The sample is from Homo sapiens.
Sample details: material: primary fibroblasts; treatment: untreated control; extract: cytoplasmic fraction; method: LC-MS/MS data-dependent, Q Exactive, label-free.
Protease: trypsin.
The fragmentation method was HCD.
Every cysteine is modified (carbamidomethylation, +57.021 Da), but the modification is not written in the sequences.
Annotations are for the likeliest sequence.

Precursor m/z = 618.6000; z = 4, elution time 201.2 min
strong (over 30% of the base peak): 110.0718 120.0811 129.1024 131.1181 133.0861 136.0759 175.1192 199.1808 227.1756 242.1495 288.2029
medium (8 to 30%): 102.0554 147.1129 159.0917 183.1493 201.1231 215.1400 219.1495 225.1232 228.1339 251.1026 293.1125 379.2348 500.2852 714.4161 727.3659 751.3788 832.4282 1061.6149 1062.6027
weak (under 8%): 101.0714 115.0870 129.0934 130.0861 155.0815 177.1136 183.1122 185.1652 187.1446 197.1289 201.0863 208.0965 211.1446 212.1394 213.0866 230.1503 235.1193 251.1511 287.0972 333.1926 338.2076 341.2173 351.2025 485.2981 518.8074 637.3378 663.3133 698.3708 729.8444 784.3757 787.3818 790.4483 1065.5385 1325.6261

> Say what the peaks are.
175.1192 is y1 +R, 288.2029 is y2 +I, 500.2852 is y4 +PD, 637.3378 is y5 +H, 751.3788 is y6 +N, 1065.5385 is y9 +SNI, 1325.6261 is y11 +EM, 663.3133 is y11(2+), 727.3659 is y12(2+) +K, 832.4282 is y14(2+) +PL, 242.1495 is b2 +LQ, 225.1232 is b2-17, 338.2076 is b3-17, 341.2173 is int(LLN), 101.0714 is imm(Q), 102.0554 is imm(E), 110.0718 is imm(H)

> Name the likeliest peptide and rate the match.
LQLLLLNPLKEMSNINHPDIR [high]